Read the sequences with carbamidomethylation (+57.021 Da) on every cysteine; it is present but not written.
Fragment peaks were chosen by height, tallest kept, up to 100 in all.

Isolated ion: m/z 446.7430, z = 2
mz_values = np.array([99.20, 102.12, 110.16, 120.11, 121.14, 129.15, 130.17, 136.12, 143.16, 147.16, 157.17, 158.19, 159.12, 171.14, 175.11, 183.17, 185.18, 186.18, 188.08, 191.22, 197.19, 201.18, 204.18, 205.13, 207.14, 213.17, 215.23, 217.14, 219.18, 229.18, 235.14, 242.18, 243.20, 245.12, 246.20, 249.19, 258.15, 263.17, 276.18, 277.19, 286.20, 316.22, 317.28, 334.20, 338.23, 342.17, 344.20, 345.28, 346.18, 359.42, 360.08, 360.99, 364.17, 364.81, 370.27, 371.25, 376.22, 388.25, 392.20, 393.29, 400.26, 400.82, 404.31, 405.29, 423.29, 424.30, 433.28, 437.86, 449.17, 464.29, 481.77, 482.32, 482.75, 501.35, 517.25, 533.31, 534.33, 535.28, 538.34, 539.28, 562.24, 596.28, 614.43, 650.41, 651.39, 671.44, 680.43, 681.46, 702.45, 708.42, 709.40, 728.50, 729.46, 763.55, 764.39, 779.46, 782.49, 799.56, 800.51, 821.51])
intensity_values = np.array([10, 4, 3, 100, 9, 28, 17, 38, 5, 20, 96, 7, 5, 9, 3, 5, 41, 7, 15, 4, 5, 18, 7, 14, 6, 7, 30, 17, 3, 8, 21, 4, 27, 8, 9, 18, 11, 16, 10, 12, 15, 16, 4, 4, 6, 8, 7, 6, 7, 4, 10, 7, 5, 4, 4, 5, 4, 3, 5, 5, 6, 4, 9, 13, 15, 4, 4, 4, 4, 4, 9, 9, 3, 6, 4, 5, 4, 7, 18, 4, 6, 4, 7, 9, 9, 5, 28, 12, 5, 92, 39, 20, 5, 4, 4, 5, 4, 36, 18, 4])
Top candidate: AIGLDFEK
Match confidence: near certain, 99%
Lower-ranked matches: none in contention
Modifications: none
Calculated monoisotopic mass: 891.4702 Da
Matched intensity: 42%
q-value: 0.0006
Species: Nitrosopumilus maritimus
Peak annotations:
  147.16 y1
  276.18 y2
  423.29 y3
  538.34 y4
  651.39 y5
  708.42 y6
  821.51 y7
  185.18 b2
  242.18 b3
  129.15 y1-H2O
  258.15 y2-H2O
  405.29 y3-H2O
  728.50 b7-H2O
  157.17 a2
  120.11 imm(F)
  424.30 y3 M+1
  539.28 y4 M+1
  709.40 y6 M+1
  729.46 b7-H2O M+1

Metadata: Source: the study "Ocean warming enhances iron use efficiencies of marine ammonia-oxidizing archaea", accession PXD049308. The sample under study is from Nitrosopumilus maritimus SCM1. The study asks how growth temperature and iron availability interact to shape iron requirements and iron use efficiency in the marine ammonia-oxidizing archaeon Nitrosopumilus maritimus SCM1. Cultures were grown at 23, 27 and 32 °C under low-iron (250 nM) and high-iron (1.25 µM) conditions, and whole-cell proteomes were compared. Sample details: strain: SCM1; material: whole cells; medium: trace metal clean medium with 1 mM ammonia. The peptides come from proteins digested with trypsin. Acquisition was done on Orbitrap Fusion. Low-resolution MS/MS; allow 0.5 m/z on fragment masses.